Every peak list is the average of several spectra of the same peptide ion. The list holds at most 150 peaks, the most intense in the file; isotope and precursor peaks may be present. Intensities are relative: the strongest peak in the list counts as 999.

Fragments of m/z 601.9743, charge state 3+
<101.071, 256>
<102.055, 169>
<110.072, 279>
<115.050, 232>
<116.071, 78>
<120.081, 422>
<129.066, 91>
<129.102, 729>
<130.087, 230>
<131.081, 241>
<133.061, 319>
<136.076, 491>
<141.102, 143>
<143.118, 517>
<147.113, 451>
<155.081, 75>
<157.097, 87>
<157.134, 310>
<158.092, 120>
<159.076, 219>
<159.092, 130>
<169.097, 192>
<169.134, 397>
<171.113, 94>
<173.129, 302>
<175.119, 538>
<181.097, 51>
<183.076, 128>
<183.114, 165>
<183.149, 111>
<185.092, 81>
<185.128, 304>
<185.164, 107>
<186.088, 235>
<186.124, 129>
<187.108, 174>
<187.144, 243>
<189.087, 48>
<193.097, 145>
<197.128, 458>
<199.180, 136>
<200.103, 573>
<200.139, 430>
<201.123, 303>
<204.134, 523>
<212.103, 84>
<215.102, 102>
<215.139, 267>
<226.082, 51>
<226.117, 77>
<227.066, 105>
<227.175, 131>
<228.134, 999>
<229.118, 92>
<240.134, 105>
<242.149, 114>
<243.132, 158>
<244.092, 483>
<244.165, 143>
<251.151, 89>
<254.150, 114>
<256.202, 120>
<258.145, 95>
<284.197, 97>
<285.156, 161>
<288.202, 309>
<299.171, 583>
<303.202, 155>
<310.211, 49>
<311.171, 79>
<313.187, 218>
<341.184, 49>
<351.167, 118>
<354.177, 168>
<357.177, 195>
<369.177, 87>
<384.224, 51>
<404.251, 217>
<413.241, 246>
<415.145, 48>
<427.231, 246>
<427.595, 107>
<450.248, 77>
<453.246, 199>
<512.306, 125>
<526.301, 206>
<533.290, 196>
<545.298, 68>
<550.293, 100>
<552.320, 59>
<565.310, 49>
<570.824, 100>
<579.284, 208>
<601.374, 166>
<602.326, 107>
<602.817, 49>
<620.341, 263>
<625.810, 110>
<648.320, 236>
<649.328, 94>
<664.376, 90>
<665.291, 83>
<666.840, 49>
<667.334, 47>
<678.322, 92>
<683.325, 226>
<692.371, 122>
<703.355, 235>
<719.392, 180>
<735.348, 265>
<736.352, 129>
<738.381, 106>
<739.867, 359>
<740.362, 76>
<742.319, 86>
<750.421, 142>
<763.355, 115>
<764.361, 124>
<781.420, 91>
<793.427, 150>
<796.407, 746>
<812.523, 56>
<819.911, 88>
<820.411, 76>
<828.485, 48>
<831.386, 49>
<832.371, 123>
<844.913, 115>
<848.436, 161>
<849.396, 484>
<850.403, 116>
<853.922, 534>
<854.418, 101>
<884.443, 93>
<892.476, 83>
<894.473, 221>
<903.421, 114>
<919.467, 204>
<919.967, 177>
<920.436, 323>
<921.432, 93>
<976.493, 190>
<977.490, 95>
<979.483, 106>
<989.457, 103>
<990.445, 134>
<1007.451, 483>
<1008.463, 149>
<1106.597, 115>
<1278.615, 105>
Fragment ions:
m/z 147.113: y1 +K
m/z 204.134: y2 +G
m/z 303.202: y3 +V
m/z 404.251: y4 +T
m/z 533.290: y5 +E
m/z 648.320: y6 +D
m/z 735.348: y7 +S
m/z 849.396: y8 +N
m/z 920.436: y9 +A
m/z 1278.615: y13
m/z 115.050: b1 +[Carbamyl]-A
m/z 228.134: b2 +I
m/z 299.171: b3 +A
m/z 427.231: b4 +Q
m/z 526.301: b5 +V
m/z 129.102: y1-H2O
m/z 130.087: y1-NH3
m/z 186.124: y2-H2O
m/z 187.108: y2-NH3
m/z 258.145: y5-H2O++
m/z 831.386: y8-H2O
m/z 832.371: y8-NH3
m/z 989.457: y10-H2O
m/z 990.445: y10-NH3
m/z 565.310: b6-H2O
m/z 200.139: a2
m/z 285.156: internal QVG
m/z 313.187: internal IAQ
m/z 101.071: immonium Q
m/z 102.055: immonium E
m/z 649.328: y6 M+1
m/z 736.352: y7 M+1
m/z 850.403: y8 M+1
m/z 921.432: y9 M+1
Best hit: [Carbamyl]-AIAQVGTISANSDETVGK (0.99)
Formula: C74H126N22O30 | Monoisotopic mass: 1802.9010 Da | Intensity explained: 30% | Backbone bonds with an ion: 14 of 17 | Species: Escherichia coli | Order taken from the database: G6-S9

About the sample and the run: The sample is from Escherichia coli. Frag. method: HCD.